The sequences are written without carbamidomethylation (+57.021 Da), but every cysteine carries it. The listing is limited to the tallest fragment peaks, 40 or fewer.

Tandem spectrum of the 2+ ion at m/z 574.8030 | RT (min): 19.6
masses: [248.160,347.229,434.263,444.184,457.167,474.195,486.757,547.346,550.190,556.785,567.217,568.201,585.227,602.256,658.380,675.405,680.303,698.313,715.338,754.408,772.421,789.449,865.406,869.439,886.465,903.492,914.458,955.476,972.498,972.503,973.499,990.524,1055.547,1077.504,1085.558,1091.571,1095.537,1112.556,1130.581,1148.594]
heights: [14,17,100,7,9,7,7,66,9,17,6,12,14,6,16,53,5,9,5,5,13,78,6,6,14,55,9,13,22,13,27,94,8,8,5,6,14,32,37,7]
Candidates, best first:
  GTSNNQISVTK (confident, 99%)
Modifications: none
Chemical formula: C46H81N15O19
Precursor error: +7.1 ppm
Intensity explained: 73%
Bonds covered: 9 of 10
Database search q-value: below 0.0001
Observed mass: 1147.591 Da
Residues the ladder does not order: T10-K11
Identified fragments: {"248.160": "y2", "347.229": "y3", "434.263": "y4", "547.346": "y5", "675.405": "y6", "789.449": "y7", "903.492": "y8", "990.524": "y9", "1091.571": "y10", "474.195": "b5", "602.256": "b6", "715.338": "b7", "658.380": "y6-NH3", "772.421": "y7-NH3", "886.465": "y8-NH3", "973.499": "y9-NH3", "486.757": "y9-H2O++", "457.167": "b5-NH3", "585.227": "b6-NH3", "698.313": "b7-NH3", "1148.594": "precursor", "444.184": "internal SNNQ"}

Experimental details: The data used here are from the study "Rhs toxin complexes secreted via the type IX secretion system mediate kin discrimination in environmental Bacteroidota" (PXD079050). This sample is of Chryseobacterium nematophagum origin. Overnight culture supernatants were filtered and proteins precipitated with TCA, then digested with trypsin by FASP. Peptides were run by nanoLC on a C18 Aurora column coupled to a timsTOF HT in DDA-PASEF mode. The sample: material: culture supernatant (secreted proteins); genotype: wild type; time: overnight culture; extract: TCA precipitation. Cleaved with trypsin. MS instrument: timsTOF HT.